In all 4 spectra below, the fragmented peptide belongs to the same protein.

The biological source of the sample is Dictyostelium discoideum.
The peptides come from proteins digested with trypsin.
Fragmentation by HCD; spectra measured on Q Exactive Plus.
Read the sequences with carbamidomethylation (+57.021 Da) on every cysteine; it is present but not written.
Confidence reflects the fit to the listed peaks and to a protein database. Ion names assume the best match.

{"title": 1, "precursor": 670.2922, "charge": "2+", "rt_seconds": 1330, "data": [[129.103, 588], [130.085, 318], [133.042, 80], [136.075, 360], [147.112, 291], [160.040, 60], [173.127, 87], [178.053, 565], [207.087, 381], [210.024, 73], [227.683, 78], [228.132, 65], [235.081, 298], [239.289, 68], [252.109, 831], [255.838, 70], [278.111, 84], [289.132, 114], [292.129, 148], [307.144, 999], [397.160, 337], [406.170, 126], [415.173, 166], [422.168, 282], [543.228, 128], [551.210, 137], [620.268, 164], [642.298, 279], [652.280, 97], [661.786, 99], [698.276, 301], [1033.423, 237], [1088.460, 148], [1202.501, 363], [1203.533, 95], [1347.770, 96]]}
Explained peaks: y(1) = 147.112 | y(2) = 307.144 | y(3) = 422.168 | y(4) = 551.210 | y(5) = 698.276 | y(8) = 1088.460 | y(9) = 1202.501 | b(2) = 252.109 | b(3) = 415.173 | b(4) = 543.228 | b(5) = 642.298 | b(8) = 1033.423 | y(1)-18 = 129.103 | y(1)-17 = 130.085 | y(2)-18 = 289.132 | b(2)-17 = 235.081 | b(3)-18 = 397.160 | prec-17(2+) = 661.786 | int. QV = 228.132 | int. NY = 278.111 | int. YQ = 292.129 | int. NYQ = 406.170 | immonium C(cam) = 133.042 | immonium Y = 136.075
Best hit: HNYQVFEDCK
Chance of being right: 0.99

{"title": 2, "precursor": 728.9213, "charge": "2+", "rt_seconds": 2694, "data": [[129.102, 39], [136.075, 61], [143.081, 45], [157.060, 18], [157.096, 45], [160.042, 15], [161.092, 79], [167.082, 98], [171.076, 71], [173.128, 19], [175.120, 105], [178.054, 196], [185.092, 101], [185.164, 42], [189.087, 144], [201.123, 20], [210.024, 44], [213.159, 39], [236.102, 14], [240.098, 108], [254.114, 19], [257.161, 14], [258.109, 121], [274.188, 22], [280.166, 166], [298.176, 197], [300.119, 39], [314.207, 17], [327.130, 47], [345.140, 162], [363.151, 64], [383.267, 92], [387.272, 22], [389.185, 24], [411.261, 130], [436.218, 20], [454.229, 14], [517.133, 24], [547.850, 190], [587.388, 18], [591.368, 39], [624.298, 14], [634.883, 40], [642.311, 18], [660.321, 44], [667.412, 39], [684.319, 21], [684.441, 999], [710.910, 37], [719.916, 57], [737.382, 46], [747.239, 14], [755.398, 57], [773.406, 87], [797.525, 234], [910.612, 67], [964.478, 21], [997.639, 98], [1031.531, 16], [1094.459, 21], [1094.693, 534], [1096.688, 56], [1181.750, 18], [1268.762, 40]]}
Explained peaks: y(1) = 175.120 | y(2) = 274.188 | y(3) = 387.272 | y(5) = 587.388 | y(6) = 684.441 | y(7) = 797.525 | y(8) = 910.612 | y(9) = 997.639 | y(10) = 1094.693 | y(10)(2+) = 547.850 | y(11)(2+) = 591.368 | y(12) = 1268.762 | y(12)(2+) = 634.883 | b(2) = 189.087 | b(4) = 363.151 | b(7) = 660.321 | b(8) = 773.406 | y(2)-17 = 257.161 | y(6)-17 = 667.412 | b(2)-18 = 171.076 | b(3)-18 = 258.109 | b(4)-18 = 345.140 | b(7)-18 = 642.311 | b(8)-18 = 755.398 | a(2) = 161.092 | prec-18(2+) = 719.916 | int. SP-28 = 157.096 | int. SP-18 = 167.082 | int. SL-28 = 173.128 | int. SP = 185.092 | int. LV-28 = 185.164 | int. SL = 201.123 | int. LV = 213.159 | int. PSL-18 = 280.166 | int. PSL = 298.176 | int. SLI = 314.207 | int. PSLI = 411.261
Best hit: STSSPSLIPSLLVR
Chance of being right: 0.99

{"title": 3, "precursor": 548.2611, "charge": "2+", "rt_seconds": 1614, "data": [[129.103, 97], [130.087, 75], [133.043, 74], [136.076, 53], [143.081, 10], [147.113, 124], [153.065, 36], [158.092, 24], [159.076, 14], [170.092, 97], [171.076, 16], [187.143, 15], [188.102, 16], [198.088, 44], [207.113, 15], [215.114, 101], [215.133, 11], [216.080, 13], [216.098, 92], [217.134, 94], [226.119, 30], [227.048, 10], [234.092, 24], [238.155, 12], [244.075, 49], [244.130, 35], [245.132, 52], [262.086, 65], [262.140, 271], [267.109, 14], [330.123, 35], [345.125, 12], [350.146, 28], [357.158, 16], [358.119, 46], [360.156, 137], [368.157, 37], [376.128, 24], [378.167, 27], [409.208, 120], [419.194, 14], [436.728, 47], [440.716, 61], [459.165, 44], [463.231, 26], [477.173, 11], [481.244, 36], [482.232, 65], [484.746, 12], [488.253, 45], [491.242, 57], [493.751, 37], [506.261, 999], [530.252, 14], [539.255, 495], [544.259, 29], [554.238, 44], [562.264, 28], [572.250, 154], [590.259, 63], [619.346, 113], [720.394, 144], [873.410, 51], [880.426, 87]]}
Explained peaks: y(1) = 147.113 | y(2) = 262.140 | y(3) = 409.208 | y(4) = 506.261 | y(5) = 619.346 | y(6) = 720.394 | y(7) = 880.426 | y(7)(2+) = 440.716 | y(8)(2+) = 491.242 | b(3) = 216.098 | b(4) = 376.128 | b(5) = 477.173 | b(6) = 590.259 | y(1)-18 = 129.103 | y(1)-17 = 130.087 | y(2)-18 = 244.130 | y(4)-18 = 488.253 | y(8)-18(2+) = 482.232 | b(3)-18 = 198.088 | b(4)-18 = 358.119 | b(5)-18 = 459.165 | b(6)-18 = 572.250 | a(3) = 188.102 | a(6) = 562.264 | prec-18(2+) = 539.255 | int. GT = 159.076 | int. TC-28 = 234.092 | int. TC-18 = 244.075 | int. TC = 262.086 | int. PFD = 360.156 | immonium C(cam) = 133.043
Best hit: GGTCTIPFDK
Chance of being right: 0.99

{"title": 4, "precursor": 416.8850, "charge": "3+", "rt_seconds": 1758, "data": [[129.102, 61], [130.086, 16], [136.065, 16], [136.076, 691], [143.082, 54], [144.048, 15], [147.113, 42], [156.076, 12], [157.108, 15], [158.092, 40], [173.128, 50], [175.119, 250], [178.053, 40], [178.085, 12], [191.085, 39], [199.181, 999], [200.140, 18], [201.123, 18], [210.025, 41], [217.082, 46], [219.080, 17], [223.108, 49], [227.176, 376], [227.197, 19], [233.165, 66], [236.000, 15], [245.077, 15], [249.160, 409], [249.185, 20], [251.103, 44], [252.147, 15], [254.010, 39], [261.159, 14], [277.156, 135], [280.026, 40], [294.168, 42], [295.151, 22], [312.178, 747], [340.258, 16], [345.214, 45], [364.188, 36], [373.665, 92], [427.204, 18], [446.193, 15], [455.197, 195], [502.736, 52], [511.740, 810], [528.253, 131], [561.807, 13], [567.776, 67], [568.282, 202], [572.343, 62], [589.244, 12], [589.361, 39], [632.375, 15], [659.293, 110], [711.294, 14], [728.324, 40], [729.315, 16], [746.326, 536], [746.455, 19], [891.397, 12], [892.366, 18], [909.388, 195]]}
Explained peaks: y(1) = 175.119 | y(2) = 312.178 | y(3) = 427.204 | y(4) = 528.253 | y(5) = 659.293 | y(6) = 746.326 | y(6)(2+) = 373.665 | y(7) = 909.388 | y(7)(2+) = 455.197 | y(8)(2+) = 511.740 | y(9)(2+) = 568.282 | b(2) = 227.176 | b(3) = 340.258 | y(1)-18 = 157.108 | y(1)-17 = 158.092 | y(2)-18 = 294.168 | y(2)-17 = 295.151 | y(7)-17 = 892.366 | y(7)-18(2+) = 446.193 | y(8)-18(2+) = 502.736 | b(5)-18 = 572.343 | a(2) = 199.181 | int. SM-28 = 191.085 | int. TD = 217.082 | int. SM = 219.080 | int. YS-28 = 223.108 | int. LY-28 = 249.160 | int. YS = 251.103 | int. LY = 277.156 | int. LYS = 364.188 | immonium Y = 136.076
Best hit: IILYSMTDHR
Chance of being right: 0.99

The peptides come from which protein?
Uncharacterized protein (DDB_G0267828, Q55G46).

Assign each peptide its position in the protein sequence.
IILYSMTDHR (117-126), GGTCTIPFDK (342-351), STSSPSLIPSLLVR (632-645), HNYQVFEDCK (770-779).

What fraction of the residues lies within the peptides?
44 of 827 residues covered (5%).